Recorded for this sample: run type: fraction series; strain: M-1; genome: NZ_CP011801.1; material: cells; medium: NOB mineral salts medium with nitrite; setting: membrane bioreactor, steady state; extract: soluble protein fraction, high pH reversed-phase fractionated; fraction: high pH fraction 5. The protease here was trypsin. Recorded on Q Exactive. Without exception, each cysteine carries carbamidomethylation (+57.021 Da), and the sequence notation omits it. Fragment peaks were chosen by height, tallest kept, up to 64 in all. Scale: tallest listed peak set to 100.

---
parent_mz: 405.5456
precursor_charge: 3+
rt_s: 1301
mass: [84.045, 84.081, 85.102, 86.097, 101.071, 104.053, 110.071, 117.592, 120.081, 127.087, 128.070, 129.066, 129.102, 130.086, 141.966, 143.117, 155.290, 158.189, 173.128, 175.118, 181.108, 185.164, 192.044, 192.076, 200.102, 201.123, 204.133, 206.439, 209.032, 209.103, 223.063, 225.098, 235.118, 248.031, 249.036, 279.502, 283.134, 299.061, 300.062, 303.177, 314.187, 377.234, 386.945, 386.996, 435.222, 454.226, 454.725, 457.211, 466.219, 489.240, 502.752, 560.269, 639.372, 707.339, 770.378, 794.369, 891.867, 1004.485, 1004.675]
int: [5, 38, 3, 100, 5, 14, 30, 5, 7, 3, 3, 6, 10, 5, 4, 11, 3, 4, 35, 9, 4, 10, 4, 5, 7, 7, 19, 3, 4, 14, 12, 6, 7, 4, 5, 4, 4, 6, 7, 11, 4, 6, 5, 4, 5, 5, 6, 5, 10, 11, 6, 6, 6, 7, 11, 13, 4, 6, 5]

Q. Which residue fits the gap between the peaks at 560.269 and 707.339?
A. For a gap of 147.070, the match is phenylalanine (F), with residue mass 147.068.

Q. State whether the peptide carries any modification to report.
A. No, none.

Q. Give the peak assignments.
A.
175.118	y1
303.177	y3
489.240	y5
560.269	y6
707.339	y7
794.369	y8
466.219	y9^2+
457.211	y9-H2O^2+
185.164	a2
84.045	imm E-H2O
86.097	imm L/I
110.071	imm H
120.081	imm F

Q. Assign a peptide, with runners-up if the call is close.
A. IVAHSFAGEAGR
Confidence in the match: 99%

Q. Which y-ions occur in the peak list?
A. y1, y3, y5, y6, y7, y8 and y9.

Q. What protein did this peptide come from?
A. Phosphopentomutase (NITMOv2_2483, A0A0K2GD63), residues 191 to 202.

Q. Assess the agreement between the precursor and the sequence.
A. Theoretical m/z 405.5474; mass error -4.4 ppm.